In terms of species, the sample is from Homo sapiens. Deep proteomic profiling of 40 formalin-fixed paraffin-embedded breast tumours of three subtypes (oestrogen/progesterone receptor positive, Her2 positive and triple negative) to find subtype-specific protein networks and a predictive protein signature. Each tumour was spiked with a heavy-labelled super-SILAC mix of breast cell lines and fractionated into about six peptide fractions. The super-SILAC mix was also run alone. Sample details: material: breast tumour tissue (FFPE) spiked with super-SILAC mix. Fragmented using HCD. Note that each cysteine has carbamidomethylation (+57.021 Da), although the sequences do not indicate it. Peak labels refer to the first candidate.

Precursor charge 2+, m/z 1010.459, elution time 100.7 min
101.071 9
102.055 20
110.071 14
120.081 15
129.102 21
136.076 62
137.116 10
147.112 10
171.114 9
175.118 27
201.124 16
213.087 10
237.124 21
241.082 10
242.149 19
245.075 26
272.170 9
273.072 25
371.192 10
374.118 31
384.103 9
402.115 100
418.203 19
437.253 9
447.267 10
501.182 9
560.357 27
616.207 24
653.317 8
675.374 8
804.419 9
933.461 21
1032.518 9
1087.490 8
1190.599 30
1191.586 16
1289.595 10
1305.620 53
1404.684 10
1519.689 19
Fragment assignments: y1 at 175.118 | y4 at 447.267 | y5 at 560.357 | y6 at 675.374 | y7 at 804.419 | y8 at 933.461 | y9 at 1032.518 | y11 at 1190.599 | y12 at 1305.620 | y12++ at 653.317 | y13 at 1404.684 | b2 at 273.072 | b3 at 402.115 | b4 at 501.182 | b5 at 616.207 | b3-H2O at 384.103 | a2 at 245.075 | a3 at 374.118 | int LG at 171.114 | int TV at 201.124 | immonium E at 102.055
Candidates:
  [+42.0106]-DDEVDVDGTVEEDLGKSR [0.99]
Modified residues: acetylation on the N-terminus; Elemental formula: C81H130N22O38; Intensity explained: 62%; Bond coverage: 13 of 17; Protein: Endoplasmin (HSP90B1, P14625); Neutral mass: 2018.903 Da; Residues the ladder does not order: D1-D2, G8-T9, G15-S17